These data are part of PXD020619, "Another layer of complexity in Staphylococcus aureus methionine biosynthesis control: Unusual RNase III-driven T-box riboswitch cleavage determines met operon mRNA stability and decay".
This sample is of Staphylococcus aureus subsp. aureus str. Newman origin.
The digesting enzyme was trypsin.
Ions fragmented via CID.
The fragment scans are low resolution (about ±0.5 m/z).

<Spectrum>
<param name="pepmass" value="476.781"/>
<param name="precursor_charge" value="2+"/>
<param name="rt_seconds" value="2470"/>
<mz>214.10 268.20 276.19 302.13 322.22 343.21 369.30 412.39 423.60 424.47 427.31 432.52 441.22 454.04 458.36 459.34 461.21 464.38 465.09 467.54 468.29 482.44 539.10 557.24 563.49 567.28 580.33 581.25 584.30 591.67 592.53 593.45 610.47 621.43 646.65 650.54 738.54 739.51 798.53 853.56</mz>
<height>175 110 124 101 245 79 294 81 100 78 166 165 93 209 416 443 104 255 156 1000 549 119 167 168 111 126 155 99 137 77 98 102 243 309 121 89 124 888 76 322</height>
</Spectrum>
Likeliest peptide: VNEQITLK(+8)
Conf.: high, 99%
Elemental formula: C35[13C]6H73N9[15N]2O14 | Theoretical neutral mass: 951.5480 Da | Matched intensity: 48% | Backbone bonds with an ion: 7 of 7 | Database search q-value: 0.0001 | Organism: Staphylococcus aureus | Precursor neutral mass: 951.547 Da | Stretches of unproven order: none
Assignments: 214.10 b(2), 268.20 y(2), 343.21 b(3), 369.30 y(3), 427.31 y(7)++, 464.38 y(4)-H2O, 467.54 prec-H2O++, 482.44 y(4), 567.28 b(5)-NH3, 584.30 b(5), 593.45 y(5)-NH3, 610.47 y(5), 739.51 y(6), 798.53 b(7), 853.56 y(7)